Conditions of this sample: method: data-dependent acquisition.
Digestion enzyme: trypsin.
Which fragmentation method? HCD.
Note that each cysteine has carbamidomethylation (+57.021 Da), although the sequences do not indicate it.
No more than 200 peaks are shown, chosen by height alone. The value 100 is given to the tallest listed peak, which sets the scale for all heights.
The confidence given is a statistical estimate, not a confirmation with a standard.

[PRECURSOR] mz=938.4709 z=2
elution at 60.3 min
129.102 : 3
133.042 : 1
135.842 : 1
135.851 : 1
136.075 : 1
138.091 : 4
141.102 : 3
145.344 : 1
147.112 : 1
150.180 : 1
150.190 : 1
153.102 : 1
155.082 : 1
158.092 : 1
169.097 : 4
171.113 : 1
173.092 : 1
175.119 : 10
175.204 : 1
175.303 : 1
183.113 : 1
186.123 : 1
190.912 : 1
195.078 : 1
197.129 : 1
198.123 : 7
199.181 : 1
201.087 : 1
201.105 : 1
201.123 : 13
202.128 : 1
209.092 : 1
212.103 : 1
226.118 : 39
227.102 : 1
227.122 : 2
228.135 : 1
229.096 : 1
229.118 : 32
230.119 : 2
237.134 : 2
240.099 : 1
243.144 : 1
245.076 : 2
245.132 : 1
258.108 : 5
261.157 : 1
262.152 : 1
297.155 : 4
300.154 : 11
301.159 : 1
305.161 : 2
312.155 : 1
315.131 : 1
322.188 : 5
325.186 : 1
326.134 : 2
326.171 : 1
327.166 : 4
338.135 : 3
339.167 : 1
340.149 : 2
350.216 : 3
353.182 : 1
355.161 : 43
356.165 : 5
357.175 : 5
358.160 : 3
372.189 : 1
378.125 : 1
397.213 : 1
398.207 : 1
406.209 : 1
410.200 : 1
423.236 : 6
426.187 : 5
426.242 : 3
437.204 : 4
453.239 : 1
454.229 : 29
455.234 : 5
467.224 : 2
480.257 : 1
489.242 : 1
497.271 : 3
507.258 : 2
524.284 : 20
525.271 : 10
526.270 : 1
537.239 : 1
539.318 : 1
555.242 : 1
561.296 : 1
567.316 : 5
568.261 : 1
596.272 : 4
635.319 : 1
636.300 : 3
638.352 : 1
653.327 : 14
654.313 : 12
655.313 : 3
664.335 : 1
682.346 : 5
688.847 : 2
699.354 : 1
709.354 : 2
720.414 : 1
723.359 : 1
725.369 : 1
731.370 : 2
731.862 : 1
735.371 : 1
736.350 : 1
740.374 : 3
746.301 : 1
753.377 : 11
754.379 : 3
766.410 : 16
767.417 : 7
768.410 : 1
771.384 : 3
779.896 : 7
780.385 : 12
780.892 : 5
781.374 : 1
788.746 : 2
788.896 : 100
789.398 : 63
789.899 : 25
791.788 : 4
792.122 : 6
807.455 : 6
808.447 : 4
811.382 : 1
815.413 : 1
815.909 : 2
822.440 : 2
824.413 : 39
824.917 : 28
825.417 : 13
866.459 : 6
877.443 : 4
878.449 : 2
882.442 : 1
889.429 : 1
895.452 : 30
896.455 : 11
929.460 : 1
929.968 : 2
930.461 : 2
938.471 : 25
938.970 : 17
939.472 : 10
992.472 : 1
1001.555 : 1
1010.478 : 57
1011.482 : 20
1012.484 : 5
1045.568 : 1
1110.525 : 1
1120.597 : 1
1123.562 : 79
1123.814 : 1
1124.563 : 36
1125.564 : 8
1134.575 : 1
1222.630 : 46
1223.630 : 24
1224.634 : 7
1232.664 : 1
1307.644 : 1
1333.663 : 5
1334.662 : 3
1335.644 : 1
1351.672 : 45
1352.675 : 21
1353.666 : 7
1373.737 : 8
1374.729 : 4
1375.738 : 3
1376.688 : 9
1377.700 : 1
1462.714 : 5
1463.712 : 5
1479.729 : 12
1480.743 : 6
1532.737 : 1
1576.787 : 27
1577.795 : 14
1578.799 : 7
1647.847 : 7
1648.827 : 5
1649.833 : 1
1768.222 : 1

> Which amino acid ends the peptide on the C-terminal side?
Residue: arginine (R).

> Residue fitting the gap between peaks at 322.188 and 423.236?
A gap of 101.048 fits threonine (T), residue mass 101.048.

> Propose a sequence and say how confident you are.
{"VEAPQEVIDELETTFR": "99%"}

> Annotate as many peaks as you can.
141.102 internal AP-CO, 158.092 y1-NH3, 169.097 internal AP, 173.092 internal EA-CO, 175.119 y1, 198.123 internal PQ-CO, 201.087 internal EA, 201.123 a2, 202.128 a2 13C, 226.118 internal PQ, 227.122 internal PQ 13C, 229.118 b2, 230.119 b2 13C, 240.099 internal QE-H2O, 245.076 internal DE, 258.108 internal QE, 297.155 internal APQ, 300.154 b3, 301.159 b3 13C, 305.161 y2-NH3, 322.188 y2, 339.167 internal QEV-H2O, 340.149 internal IDE-H2O, 355.161 internal PQE, 356.165 internal PQE 13C, 357.175 internal QEV, 358.160 internal IDE, 397.213 b4, 406.209 y3-NH3, 423.236 y3, 454.229 internal PQEV, 455.234 internal PQEV 13C, 497.271 a5, 507.258 b5-H2O, 524.284 y4, 525.271 b5, 526.270 b5 13C, 567.316 internal PQEVI, 635.319 y5-H2O, 636.300 b6-H2O, 653.327 y5, 654.313 b6, 655.313 b6 13C, 731.370 y12-H2O++, 731.862 y12-NH3++, 735.371 b7-H2O, 736.350 b7-NH3, 740.374 y12++, 753.377 b7, 754.379 b7 13C, 766.410 y6, 767.417 y6 13C, 779.896 y13-H2O++, 780.385 y13-NH3++, 780.892 y13-NH3++ 13C, 788.896 y13++, 789.398 y13++ 13C, 789.899 y13++ 13C2, 815.413 y14-H2O++, 815.909 y14-NH3++, 824.413 y14++, 824.917 y14++ 13C, 825.417 y14++ 13C2, 866.459 b8, 877.443 y7-H2O, 878.449 y7-H2O 13C, 895.452 y7, 896.455 y7 13C, 929.460 precursor-H2O++, 929.968 precursor-H2O++ 13C, 938.471 precursor++, 938.970 precursor++ 13C, 939.472 precursor++ 13C2, 992.472 y8-H2O, 1010.478 y8, 1011.482 y8 13C, 1012.484 y8 13C2, 1110.525 b10, 1123.562 y9, 1124.563 y9 13C, 1125.564 y9 13C2, 1222.630 y10, 1223.630 y10 13C, 1224.634 y10 13C2, 1333.663 y11-H2O, 1334.662 y11-H2O 13C, 1335.644 b12-NH3, 1351.672 y11, 1352.675 y11 13C, 1462.714 y12-NH3, 1463.712 y12-NH3 13C, 1479.729 y12, 1480.743 y12 13C, 1576.787 y13, 1577.795 y13 13C, 1578.799 y13 13C2

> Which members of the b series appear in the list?
b2, b3, b4, b5, b6, b7, b8 and b10.

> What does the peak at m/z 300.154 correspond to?
It is b3 at m/z 300.154: the first 3 residues (VEA), charge 1+.

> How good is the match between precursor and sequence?
The calculated m/z comes out at 938.4704, for an error of +0.6 ppm.

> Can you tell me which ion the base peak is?
m/z 788.896 is due to y13++, that is, the last 13 residues (PQEVIDELETTFR), charge 2+.